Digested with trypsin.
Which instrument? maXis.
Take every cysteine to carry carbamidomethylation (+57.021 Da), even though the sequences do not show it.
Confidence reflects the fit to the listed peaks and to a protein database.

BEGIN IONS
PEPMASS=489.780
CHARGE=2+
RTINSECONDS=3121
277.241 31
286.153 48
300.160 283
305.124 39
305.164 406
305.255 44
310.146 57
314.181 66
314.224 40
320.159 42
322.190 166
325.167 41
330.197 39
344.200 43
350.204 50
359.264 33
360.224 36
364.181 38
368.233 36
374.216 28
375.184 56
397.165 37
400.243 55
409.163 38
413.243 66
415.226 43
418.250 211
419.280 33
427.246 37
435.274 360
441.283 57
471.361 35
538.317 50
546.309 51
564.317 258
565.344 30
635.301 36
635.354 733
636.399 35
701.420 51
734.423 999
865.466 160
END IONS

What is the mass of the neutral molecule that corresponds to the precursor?
Computed: 977.545 Da. Method: (m/z − 1.00728) × 2.

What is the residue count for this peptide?
It contains 8 residues.

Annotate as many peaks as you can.
322.190 y2+ +FR, 435.274 y3+ +L, 564.317 y4+ +E, 635.354 y5+ +A, 734.423 y6+ +V, 865.466 y7+ +M, 344.200 b3+ +LMV, 305.164 y2-NH3+, 418.250 y3-NH3+, 546.309 y4-H2O+, 413.243 int. VAEL

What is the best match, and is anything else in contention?
#1 LMVAELFR - confident